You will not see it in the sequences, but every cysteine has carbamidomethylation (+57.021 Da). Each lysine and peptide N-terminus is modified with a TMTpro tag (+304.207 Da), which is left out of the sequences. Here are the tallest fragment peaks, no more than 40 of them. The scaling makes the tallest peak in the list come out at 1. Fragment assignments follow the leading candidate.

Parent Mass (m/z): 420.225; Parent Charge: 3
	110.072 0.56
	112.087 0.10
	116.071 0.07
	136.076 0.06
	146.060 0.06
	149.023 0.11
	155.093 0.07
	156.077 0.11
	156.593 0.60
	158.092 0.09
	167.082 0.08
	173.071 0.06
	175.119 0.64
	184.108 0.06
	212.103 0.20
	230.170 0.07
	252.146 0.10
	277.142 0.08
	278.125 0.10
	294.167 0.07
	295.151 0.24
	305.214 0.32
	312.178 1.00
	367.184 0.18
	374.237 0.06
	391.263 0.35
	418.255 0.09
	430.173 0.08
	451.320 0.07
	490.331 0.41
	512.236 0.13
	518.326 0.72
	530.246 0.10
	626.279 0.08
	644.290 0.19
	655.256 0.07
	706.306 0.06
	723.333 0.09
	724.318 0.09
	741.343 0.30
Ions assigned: 175.119 y1 +R; 312.178 y2 +H; 156.593 y2++; 530.246 y3 +W[+31.9898]; 644.290 y4 +N; 741.343 y5 +P; 518.326 b2 +NV; 158.092 y1-NH3; 294.167 y2-H2O; 295.151 y2-NH3; 512.236 y3-H2O; 626.279 y4-H2O; 724.318 y5-NH3; 391.263 a1; 490.331 a2; 184.108 int(PN-CO); 212.103 int(PN); 430.173 int(PNW[+31.9898]); 110.072 immonium H; 112.087 immonium R-NH3; 305.214 tag ion
Candidates, best first: {"NVPNW[+31.9898]HR": 0.90}
Modifications: dioxidation on W5
Elemental formula: C49[13C]7H84N16[15N]2O15
Monoisotopic mass: 1257.6539 Da
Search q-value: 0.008
Species: Homo sapiens

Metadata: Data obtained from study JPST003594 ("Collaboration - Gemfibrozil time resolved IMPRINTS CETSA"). The origin of the sample is Homo sapiens. Conditions of this sample: strain: PC3; fraction: 7. Enzyme: trypsin. The measurements used Q Exactive as the mass spectrometer and HCD for fragmentation.